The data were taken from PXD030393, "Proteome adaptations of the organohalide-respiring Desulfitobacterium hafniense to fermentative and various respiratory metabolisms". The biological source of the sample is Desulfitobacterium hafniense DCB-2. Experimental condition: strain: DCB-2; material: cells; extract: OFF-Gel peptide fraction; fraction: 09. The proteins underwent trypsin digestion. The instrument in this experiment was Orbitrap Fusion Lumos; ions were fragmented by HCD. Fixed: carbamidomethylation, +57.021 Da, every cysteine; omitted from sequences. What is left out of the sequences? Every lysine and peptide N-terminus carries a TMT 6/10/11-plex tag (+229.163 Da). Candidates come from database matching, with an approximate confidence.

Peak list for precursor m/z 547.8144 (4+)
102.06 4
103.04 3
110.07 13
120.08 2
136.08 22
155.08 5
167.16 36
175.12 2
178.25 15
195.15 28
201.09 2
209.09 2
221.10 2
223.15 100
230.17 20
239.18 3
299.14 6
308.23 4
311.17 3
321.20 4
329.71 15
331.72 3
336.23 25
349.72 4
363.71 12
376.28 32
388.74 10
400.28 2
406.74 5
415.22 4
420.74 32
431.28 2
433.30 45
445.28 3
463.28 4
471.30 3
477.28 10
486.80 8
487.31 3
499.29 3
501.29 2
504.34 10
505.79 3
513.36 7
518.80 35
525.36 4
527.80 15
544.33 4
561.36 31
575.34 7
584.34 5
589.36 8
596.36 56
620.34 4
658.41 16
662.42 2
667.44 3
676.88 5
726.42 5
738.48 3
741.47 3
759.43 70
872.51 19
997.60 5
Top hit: M[+15.9949]VLHNITLYAEPGQK
Estimated probability: 0.99
Close rivals: none in contention
Mods: oxidation on M1
Molecular formula: C93[13C]8H164N22[15N]2O27S
Matched intensity: 37%
Backbone bonds with an ion: 10 of 14
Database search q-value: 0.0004
Source protein: ABC transporter related (Dhaf_2246, B8FSR6)
Position in protein: 425-439
Organism: Desulfitobacterium hafniense
Neutral mass: 2187.228 Da
Order not fixed by the main ion series: M1-L3, Y9-E11
Labelled peaks: 102.06 [immonium E] | 110.07 [immonium H] | 136.08 [immonium Y] | 230.17 [tag ion] | 321.20 [y4-NH3++] | 329.71 [y4++] | 363.71 [b4++] | 376.28 [y1] | 420.74 [b5++] | 477.28 [b6++] | 487.31 [y2-NH3] | 504.34 [y2] | 518.80 [b7-H2O++] | 525.36 [b3-CH4SO] | 527.80 [b7++] | 544.33 [y3-NH3] | 561.36 [y3] | 575.34 [b8-H2O++] | 584.34 [b8++] | 589.36 [b3] | 658.41 [y4] | 662.42 [b4-CH4SO] | 726.42 [b4]